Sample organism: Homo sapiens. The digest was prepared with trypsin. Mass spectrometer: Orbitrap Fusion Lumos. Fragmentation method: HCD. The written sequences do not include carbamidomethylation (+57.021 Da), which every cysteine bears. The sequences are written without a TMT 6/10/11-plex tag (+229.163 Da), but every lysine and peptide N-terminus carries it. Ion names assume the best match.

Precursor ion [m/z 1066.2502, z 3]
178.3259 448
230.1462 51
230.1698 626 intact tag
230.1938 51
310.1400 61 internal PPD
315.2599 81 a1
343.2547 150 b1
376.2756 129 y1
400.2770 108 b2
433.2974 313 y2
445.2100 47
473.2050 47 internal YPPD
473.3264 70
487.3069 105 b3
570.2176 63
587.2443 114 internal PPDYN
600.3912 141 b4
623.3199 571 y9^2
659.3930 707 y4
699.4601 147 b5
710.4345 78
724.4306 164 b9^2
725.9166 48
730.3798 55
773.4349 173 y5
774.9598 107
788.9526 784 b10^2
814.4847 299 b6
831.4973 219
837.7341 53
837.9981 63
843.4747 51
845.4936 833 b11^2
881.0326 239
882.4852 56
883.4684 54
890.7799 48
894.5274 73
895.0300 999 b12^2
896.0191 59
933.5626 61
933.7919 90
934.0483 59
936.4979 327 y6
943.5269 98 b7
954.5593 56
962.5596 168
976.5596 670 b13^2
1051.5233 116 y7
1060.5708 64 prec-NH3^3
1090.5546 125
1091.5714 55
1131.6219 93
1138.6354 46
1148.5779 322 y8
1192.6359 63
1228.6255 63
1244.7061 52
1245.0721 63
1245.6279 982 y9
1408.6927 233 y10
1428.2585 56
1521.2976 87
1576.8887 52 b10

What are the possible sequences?
LGSLVDEFKELVYPPDYNPEGK [firm, 99%]

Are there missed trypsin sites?
1 (after K9).

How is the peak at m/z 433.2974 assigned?
At m/z 433.2974 the ion is y2, which denotes the last 2 residues (GK), charge 1+.

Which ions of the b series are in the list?
b1, b2, b3, b4, b5, b6, b7, b9, b10, b11, b12 and b13.

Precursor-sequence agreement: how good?
Theory gives m/z 1066.2510; the error is then -0.8 ppm.